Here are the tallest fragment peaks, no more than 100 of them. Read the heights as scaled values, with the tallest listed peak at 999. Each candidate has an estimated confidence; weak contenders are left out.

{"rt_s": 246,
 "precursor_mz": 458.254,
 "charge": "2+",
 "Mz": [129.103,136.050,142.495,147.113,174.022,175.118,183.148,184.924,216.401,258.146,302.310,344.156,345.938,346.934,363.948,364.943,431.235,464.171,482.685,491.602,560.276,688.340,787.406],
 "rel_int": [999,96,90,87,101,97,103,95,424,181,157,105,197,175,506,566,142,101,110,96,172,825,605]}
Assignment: KVQEQQR (confidence 99%)
Mods: none | Explained intensity: 31% | Bond coverage: 5 of 6 | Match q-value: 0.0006 | Observed mass: 914.493 Da | Order not shown by the fragments: none
Peak assignments:
175.118  y1
431.235  y3
560.276  y4
688.340  y5
787.406  y6

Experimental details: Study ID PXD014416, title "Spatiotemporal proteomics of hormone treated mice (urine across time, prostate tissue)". Derived from Mus musculus. Sample conditions: material: prostate; treatment: untreated; time: 8 weeks. Proteins were proteolysed with trypsin. Spectra from Q Exactive, fragmentation method HCD.